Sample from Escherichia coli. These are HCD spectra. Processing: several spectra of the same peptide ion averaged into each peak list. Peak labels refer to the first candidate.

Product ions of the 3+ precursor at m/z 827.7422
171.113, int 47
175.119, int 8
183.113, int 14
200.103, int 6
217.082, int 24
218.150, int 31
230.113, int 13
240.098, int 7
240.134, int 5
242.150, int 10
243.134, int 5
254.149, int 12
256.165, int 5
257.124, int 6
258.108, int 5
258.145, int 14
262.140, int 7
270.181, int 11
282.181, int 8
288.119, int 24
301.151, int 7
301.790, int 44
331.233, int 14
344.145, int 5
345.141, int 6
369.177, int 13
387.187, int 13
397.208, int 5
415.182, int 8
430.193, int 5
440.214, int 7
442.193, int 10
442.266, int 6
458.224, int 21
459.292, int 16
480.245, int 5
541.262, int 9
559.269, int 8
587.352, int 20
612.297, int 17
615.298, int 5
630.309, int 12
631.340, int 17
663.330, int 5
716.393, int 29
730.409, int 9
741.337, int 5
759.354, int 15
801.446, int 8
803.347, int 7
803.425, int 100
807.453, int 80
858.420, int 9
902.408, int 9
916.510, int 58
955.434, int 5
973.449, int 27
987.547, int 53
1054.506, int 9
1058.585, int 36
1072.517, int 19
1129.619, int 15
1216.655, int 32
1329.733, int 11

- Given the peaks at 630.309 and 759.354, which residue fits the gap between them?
  A difference of 129.045 is observed; it matches glutamate (E), residue mass 129.043.

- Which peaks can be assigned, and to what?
  218.150: y2, 331.233: y3, 459.292: y4, 587.352: y5, 716.393: y6, 803.425: y7, 916.510: y8, 987.547: y9, 1058.585: y10, 1129.619: y11, 171.113: b2, 258.145: b3, 387.187: b4, 458.224: b5, 559.269: b6, 630.309: b7, 759.354: b8, 858.420: b9, 973.449: b10, 1072.517: b11, 442.266: y4-NH3, 240.134: b3-H2O, 369.177: b4-H2O, 440.214: b5-H2O, 541.262: b6-H2O, 612.297: b7-H2O, 741.337: b8-H2O, 955.434: b10-H2O, 1054.506: b11-H2O, 217.082: internal-SE, 230.113: internal-EQ-CO, 240.098: internal-EQ-H2O, 242.150: internal-QL, 256.165: internal-AAL, 257.124: internal-QQ, 258.108: internal-EQ, 288.119: internal-SEA, 344.145: internal-EVD, 345.141: internal-SEQ, 415.182: internal-AEVD

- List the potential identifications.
  AVSEATAEVDVIS[+79.9663]AAALSEQQLAK - secure, 99%